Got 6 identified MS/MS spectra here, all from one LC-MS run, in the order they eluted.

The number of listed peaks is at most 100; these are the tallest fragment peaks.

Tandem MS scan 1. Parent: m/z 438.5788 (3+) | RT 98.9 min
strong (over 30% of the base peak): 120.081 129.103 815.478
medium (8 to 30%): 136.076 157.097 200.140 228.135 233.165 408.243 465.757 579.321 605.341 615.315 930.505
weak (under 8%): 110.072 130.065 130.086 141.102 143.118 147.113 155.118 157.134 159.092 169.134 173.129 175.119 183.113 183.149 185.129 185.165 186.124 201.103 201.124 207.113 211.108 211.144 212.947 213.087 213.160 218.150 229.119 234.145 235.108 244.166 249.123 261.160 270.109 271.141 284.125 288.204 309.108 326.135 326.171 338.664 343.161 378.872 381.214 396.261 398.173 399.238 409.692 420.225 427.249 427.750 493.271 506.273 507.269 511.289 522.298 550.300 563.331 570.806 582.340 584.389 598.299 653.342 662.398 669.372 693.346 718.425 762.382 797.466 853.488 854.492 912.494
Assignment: GVNLDPLGKWSK - very strong
Explained peaks: a2 129.103; y1-NH3 130.086; y1 147.113; b2 157.097; imm W 159.092; int PL-CO 183.149; int GK 186.124; int NL-CO 200.140; int LD-CO 201.124; int PL 211.144; int DP 213.087; int NL 228.135; int LD 229.119; y2 234.145; b3 271.141; int LDP 326.171; int NLD 343.161; int PLGK 396.261; y7-H2O²⁺ 399.238; y7²⁺ 408.243; y3 420.225; y8²⁺ 465.757; y9²⁺ 522.298; y10-NH3²⁺ 570.806; y10²⁺ 579.321; int PLGKW 582.340; y5 605.341; int PLGKWS 669.372; y6 718.425; y7-H2O 797.466; y7 815.478; y8-H2O 912.494; y8 930.505

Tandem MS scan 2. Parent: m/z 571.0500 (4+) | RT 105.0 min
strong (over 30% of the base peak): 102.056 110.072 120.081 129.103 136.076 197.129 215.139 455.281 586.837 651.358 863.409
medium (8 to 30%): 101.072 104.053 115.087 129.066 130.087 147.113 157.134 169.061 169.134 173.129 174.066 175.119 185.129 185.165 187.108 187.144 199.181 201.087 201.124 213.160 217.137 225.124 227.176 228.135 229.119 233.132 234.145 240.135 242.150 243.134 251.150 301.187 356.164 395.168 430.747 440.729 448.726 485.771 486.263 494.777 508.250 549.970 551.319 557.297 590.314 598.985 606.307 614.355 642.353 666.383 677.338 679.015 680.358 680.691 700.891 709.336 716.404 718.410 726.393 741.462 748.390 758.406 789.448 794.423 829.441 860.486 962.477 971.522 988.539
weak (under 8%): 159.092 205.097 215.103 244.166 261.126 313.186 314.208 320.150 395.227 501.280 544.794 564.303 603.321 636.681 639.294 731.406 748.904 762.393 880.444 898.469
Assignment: ELMLHAADVEALQAAKEQVSK - very strong
Explained peaks: imm Q 101.072; a1 102.056; imm M 104.053; imm H 110.072; y1-H2O 129.103; y1-NH3 130.087; y1 147.113; int AL-CO 157.134; int AL 185.129; int VS 187.108; int EA 201.087; int VE-CO 201.124; int DV 215.103; a2 215.139; b2-H2O 225.124; int QV 228.135; int VE 229.119; y2 234.145; int LQ 242.150; b2 243.134; int LH 251.150; int ALQ 313.186; b3-H2O 356.164; int HAAD 395.168; y7²⁺ 395.227; y8²⁺ 430.747; y9-H2O²⁺ 485.771; y9-NH3²⁺ 486.263; y9²⁺ 494.777; y10²⁺ 551.319; y11²⁺ 586.837; y5 590.314; y17³⁺ 598.985; b5-H2O 606.307; y18³⁺ 636.681; y12-H2O²⁺ 642.353; y12²⁺ 651.358; b6-H2O 677.338; y19³⁺ 680.358; y19³⁺+i 680.691; y13²⁺ 700.891; y6 718.410; y14²⁺ 758.406; y7 789.448; y16²⁺ 829.441; y8 860.486; b8-H2O 863.409; b9-H2O 962.477; y9-NH3 971.522; y9 988.539

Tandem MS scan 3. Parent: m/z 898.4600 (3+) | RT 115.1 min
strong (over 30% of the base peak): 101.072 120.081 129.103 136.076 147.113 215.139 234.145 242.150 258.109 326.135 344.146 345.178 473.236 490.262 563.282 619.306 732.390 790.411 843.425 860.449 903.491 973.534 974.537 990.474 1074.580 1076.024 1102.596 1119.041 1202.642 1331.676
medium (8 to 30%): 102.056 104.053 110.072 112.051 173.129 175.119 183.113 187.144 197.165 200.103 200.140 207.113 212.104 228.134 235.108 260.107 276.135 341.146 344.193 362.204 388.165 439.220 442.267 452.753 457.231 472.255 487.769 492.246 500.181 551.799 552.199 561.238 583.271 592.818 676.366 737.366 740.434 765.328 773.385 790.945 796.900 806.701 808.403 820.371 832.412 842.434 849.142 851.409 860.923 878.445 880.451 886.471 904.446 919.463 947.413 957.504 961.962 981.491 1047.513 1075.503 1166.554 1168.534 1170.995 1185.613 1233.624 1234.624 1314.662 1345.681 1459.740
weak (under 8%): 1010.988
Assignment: YAKEALNLAQMQEQTLQLEQQSK picked at isotope +1 - strong
Explained peaks: imm Q 101.072; imm E 102.056; imm M 104.053; y1-H2O 129.103; imm Y 136.076; y1 147.113; int TL-CO 187.144; int AQ 200.103; int AK 200.140; a2 207.113; int TL 215.139; int LN 228.134; y2 234.145; b2 235.108; int LQ 242.150; int QE 258.109; int QM 260.107; y3-H2O 344.193; y3-NH3 345.178; y3 362.204; int QMQ 388.165; int KEAL 442.267; y4-H2O 472.255; y4-NH3 473.236; b9²⁺ 487.769; y4 490.262; b4 492.246; b10²⁺ 551.799; b5 563.282; y10-H2O²⁺ 592.818; y5 619.306; b6 676.366; y6 732.390; b7-NH3 773.385; b7 790.411; y7-H2O 842.434; y7-NH3 843.425; b15-H2O²⁺ 851.409; y7 860.449; b8-NH3 886.471; b8 903.491; b9-NH3 957.504; y8 973.534; b9 974.537; y9 1074.580; b10 1102.596; y10-NH3 1185.613; y10 1202.642; b11 1233.624; b11+i 1234.624; y11-NH3 1314.662; y11 1331.676; y12 1459.740

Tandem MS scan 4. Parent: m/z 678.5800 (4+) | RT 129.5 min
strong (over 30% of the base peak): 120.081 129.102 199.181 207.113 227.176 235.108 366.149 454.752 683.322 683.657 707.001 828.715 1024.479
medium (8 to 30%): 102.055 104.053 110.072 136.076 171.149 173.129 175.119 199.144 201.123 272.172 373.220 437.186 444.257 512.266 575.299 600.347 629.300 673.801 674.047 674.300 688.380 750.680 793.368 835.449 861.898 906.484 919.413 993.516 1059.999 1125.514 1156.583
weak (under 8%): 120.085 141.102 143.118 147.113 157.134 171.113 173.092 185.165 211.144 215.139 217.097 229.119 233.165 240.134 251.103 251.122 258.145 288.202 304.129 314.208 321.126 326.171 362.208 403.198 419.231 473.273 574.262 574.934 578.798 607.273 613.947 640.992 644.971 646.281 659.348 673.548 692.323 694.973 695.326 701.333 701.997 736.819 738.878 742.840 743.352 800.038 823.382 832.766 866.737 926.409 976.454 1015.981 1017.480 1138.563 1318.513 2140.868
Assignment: LLSFMAPIDHTTMNDDARTELYR picked at isotope +1 - strong
Explained peaks: imm E 102.055; imm M 104.053; imm H 110.072; imm F 120.081; imm Y 136.076; int LS-CO 173.129; y1 175.119; a2 199.181; int LS 201.123; int SF-CO 207.113; int PI 211.144; int SF-H2O 217.097; b2 227.176; int ID 229.119; int SF 235.108; b3 314.208; int PID 326.171; int SFM 366.149; y6²⁺ 419.231; int SFMA 437.186; y7²⁺ 454.752; y8²⁺ 512.266; y14³⁺ 574.934; y17³⁺ 683.322; y17³⁺+i 683.657; y11²⁺ 692.323; y18³⁺ 707.001; y12²⁺ 742.840; y19³⁺ 750.680; y13²⁺ 793.368; y21³⁺ 828.715; y14²⁺ 861.898; y15²⁺ 919.413; y17²⁺ 1024.479; y18²⁺ 1059.999; y19²⁺ 1125.514

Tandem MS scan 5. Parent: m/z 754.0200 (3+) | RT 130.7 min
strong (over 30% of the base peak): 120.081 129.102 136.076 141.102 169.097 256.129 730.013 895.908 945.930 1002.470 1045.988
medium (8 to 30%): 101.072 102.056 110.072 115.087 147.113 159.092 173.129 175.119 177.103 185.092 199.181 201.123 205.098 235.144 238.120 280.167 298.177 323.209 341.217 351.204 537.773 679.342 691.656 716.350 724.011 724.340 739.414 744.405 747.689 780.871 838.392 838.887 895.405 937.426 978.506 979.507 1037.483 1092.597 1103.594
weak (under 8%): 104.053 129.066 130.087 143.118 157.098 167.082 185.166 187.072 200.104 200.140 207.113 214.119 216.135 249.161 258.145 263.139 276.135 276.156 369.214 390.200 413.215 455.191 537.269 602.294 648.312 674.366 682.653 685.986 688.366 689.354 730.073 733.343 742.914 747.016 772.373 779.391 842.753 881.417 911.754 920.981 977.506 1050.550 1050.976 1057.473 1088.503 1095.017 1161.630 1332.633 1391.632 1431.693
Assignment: APSLTNDEVEEFRAYFNEK picked at isotope +1 - strong
Explained peaks: imm E 102.056; imm F 120.081; y1-H2O 129.102; y1-NH3 130.087; imm Y 136.076; a2 141.102; y1 147.113; int PS-CO 157.098; int PS-H2O 167.082; b2 169.097; int SL-CO 173.129; int PS 185.092; int SL 201.123; b3-H2O 238.120; b3 256.129; y2-H2O 258.145; y2 276.156; int PSL-H2O 280.167; int PSL 298.177; a4 341.217; b4-H2O 351.204; b4 369.214; y3 390.200; y4 537.269; y8²⁺ 537.773; y9²⁺ 602.294; y11²⁺ 716.350; y18³⁺ 730.013; prec-H2O³⁺ 747.689; y12²⁺ 780.871; y13²⁺ 838.392; y13²⁺+i 838.887; y14²⁺ 895.405; y14²⁺+i 895.908; y15-NH3²⁺ 937.426; y15²⁺ 945.930; y16²⁺ 1002.470; y17-NH3²⁺ 1037.483; y17²⁺ 1045.988; y10 1332.633; y11 1431.693

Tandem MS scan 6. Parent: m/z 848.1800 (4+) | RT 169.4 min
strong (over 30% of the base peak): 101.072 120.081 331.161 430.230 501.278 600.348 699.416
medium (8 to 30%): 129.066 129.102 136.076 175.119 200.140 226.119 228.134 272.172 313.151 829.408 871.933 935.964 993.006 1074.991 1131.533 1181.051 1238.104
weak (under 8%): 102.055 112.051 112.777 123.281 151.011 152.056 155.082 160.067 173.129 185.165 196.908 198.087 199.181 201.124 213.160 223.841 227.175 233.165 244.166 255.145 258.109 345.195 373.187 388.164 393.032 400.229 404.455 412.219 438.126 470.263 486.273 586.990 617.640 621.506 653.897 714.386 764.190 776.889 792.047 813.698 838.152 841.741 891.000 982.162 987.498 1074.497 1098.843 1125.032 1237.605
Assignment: TTQVPQFILDDFIQNDRAAEC[Carbamidomethyl]NIVVTQPR picked at isotope +1 - strong
Explained peaks: imm Q 101.072; imm E 102.055; imm F 120.081; int VT-CO 173.129; y1 175.119; int IV-CO 185.165; int IL-CO 199.181; int QV-CO 200.140; int VT 201.124; int IV 213.160; int PQ 226.119; int IL 227.175; int QV 228.134; y2-NH3 255.145; y2 272.172; b3-H2O 313.151; b3 331.161; int PQF 373.187; int C[Carbamidomethyl]NI 388.164; y3 400.229; b4-H2O 412.219; b4 430.230; int PQFI 486.273; y4 501.278; y5 600.348; y6 699.416; int PQFILD 714.386; y15²⁺ 871.933; y16²⁺ 935.964; y21²⁺ 1237.605; y21²⁺+i 1238.104

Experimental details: Origin (species): Homo sapiens. Experimental condition: strain: K562; material: nuclear fraction; extract: total protein; method: nanoLC-MS/MS Q Exactive Plus, data-dependent. The digestion used trypsin. Fragmentation mode: HCD.